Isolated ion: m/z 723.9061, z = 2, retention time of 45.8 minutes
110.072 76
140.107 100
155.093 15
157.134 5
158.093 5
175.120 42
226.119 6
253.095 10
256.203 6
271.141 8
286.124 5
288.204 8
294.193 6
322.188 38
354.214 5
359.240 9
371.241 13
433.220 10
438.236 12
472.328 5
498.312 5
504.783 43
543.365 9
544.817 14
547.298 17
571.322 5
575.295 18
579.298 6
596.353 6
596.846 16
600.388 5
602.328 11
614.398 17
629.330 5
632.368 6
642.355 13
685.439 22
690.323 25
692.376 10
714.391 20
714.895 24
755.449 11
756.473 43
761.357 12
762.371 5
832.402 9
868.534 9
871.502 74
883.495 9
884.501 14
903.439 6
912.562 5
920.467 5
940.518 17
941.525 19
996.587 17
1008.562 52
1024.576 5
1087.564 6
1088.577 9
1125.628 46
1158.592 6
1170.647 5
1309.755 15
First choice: HK[Propionyl]EQLLAAEPVR - 90%
Modifications: propionylation on K2
Formula: C64H107N19O19
Theoretical neutral mass: 1445.7991 Da
Mass error: -1.0 ppm
Matched intensity: 33%
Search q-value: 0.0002
Protein's organism: Homo sapiens
Labelled peaks:
110.072 → imm(H)
158.093 → y1-17
175.120 → y1
294.193 → a2
322.188 → b2
354.214 → y3-17
371.241 → y3
433.220 → b3-18
571.322 → y5
579.298 → b4
642.355 → y6
692.376 → b5
714.895 → p-18^2+
755.449 → y7
868.534 → y8
996.587 → y9
1125.628 → y10
1309.755 → y11

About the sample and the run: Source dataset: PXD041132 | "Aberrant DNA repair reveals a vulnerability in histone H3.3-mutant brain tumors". Species: Homo sapiens. The study asks how pediatric glioma histone H3.3 mutations (K27M, G34R, G34V) affect histone modifications alongside aberrant DNA repair. U2OS cells expressing SNAP-tagged wild-type or mutant H3.3 were extracted, and histone bands were profiled for post-translational modifications by label-free LC-MS/MS, with solvent blanks included. The sample: strain: U2OS; material: cells (histone gel bands from total extract). The proteins had been digested by trypsin. The fragmentation method was HCD, and the measurements were made on Q Exactive HF.